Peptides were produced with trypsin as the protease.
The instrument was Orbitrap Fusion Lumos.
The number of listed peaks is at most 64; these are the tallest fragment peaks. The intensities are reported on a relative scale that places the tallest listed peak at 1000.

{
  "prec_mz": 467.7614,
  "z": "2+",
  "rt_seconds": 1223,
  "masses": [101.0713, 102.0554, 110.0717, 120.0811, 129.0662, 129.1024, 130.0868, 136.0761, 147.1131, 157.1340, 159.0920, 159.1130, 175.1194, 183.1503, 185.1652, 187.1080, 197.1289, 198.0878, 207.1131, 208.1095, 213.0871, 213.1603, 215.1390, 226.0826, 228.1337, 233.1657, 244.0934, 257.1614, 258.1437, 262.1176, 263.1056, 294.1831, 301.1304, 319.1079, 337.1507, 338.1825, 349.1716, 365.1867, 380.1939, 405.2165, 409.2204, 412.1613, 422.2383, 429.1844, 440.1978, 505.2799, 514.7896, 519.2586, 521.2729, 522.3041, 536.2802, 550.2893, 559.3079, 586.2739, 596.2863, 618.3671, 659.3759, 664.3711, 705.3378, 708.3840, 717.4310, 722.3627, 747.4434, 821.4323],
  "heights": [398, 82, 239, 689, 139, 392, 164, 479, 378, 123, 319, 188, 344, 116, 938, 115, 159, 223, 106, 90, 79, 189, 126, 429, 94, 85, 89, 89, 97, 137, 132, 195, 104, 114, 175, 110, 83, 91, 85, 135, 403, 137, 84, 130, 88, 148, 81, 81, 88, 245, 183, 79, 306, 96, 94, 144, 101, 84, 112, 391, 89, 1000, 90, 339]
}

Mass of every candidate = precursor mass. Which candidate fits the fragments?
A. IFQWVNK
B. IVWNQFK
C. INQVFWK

Which one? B, IVWNQFK.

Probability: 0.99
Labelled peaks:
m/z 722.3627: y5
m/z 185.1652: a2
m/z 120.0811: imm(F)
m/z 101.0713: imm(Q)
m/z 129.1024: y1-H2O
m/z 147.1131: y1
m/z 821.4323: y6
m/z 159.0920: imm(W)
m/z 294.1831: y2
m/z 213.1603: b2
m/z 536.2802: y4
m/z 130.0868: y1-NH3
m/z 405.2165: y3-NH3
m/z 705.3378: y5-NH3
m/z 422.2383: y3
m/z 519.2586: y4-NH3